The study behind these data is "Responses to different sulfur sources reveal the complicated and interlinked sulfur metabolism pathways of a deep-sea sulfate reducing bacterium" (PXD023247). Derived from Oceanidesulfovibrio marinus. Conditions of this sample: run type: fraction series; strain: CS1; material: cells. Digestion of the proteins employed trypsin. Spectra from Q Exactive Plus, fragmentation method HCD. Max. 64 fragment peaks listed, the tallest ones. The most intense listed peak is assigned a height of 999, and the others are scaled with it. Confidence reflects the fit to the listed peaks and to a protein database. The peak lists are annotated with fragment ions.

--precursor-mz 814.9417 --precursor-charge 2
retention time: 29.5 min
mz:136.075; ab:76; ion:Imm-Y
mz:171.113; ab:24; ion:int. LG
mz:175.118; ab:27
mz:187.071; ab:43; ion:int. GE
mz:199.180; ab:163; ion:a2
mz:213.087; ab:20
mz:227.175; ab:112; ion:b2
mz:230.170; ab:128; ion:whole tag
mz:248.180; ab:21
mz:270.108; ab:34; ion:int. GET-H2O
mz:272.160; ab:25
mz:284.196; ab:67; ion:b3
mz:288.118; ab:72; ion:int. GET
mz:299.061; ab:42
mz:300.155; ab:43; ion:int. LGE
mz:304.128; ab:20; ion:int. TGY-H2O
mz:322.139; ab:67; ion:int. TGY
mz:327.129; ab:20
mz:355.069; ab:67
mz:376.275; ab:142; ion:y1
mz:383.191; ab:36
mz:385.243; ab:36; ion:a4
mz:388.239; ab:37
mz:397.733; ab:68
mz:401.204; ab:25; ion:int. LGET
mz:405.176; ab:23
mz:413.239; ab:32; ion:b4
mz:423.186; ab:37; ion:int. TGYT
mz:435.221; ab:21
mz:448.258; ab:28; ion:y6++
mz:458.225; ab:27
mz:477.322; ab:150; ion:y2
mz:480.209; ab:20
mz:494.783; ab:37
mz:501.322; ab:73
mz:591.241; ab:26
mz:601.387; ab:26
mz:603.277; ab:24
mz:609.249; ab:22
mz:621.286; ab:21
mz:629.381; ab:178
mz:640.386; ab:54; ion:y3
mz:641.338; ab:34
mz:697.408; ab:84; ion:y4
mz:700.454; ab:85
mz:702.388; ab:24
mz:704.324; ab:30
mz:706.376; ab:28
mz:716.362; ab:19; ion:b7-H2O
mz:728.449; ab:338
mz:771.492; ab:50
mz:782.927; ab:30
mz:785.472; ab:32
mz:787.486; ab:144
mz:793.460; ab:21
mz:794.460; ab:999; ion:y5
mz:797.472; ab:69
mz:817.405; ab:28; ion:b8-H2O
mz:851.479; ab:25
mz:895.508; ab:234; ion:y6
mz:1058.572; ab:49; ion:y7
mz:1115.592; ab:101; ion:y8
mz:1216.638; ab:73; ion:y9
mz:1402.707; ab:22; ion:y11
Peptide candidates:
1. LLGETGYTPGYTK(+229.16) (0.99)
Theoretical neutral mass: 1627.8660 Da; Precursor mass error: +1.7 ppm; Explained intensity: 63%; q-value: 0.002; Protein match: (4Fe-4S)-binding protein (DQK91_17285, A0A6P1ZDW0); Residues: 285-297; Order taken from the database: none